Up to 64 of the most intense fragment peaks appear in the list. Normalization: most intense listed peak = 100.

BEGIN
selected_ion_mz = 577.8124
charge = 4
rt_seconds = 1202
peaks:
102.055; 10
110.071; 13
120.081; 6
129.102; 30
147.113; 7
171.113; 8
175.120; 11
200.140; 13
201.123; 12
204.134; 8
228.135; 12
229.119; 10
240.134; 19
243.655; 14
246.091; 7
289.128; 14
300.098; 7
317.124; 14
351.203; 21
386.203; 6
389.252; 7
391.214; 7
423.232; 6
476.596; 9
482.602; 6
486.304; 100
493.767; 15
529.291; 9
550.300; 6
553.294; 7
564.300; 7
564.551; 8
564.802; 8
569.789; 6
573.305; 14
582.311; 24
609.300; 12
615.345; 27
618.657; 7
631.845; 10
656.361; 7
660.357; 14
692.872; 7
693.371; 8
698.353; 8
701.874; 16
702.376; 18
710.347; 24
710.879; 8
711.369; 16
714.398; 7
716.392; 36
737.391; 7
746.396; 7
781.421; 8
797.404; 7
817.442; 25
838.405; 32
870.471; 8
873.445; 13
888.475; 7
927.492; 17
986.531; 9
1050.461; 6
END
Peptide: EKQGATVHVVNVGTATTEPTIR [almost certain, 99%]
PTMs: none; Calculated mass: 2307.2183 Da; Error: +1.0 ppm; Share of listed intensity explained: 50%; Bond coverage: 11 of 21; Protein: Electron transfer flavoprotein subunit beta (Celly_1955, F0RD76); Location: 51-72; Species: Cellulophaga lytica; Neutral mass: 2307.220 Da; Order taken from the database: E1-Q3, G4-N11, T20-I21
Assigned peaks:
- a1, 102.06
- imm. H, 110.07
- y1, 175.12
- int(TV), 201.12
- b2-18, 240.13
- y4^2, 243.66
- b3, 386.20
- y3, 389.25
- y4, 486.30
- y11-18^2, 564.30
- y11-17^2, 564.80
- y11^2, 573.31
- b11^2, 582.31
- y5, 615.35
- b12^2, 631.85
- b13^2, 660.36
- b14-18^2, 701.87
- b14-18^2 13C, 702.38
- b14^2, 710.88
- y6, 716.39
- b15-18^2, 737.39
- b15^2, 746.40
- y7, 817.44
- y8-18, 870.47
- y8, 888.48

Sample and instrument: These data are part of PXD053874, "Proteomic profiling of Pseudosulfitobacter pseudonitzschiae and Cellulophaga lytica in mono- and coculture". Species listed for the study: Cellulophaga lytica and Pseudosulfitobacter pseudonitzschiae. Experimental condition: material: cells from agar colonies; medium: RMAR agar (1.2% agar). Proteins were proteolysed with trypsin. Instrument: Orbitrap Exploris 480; fragmentation: HCD.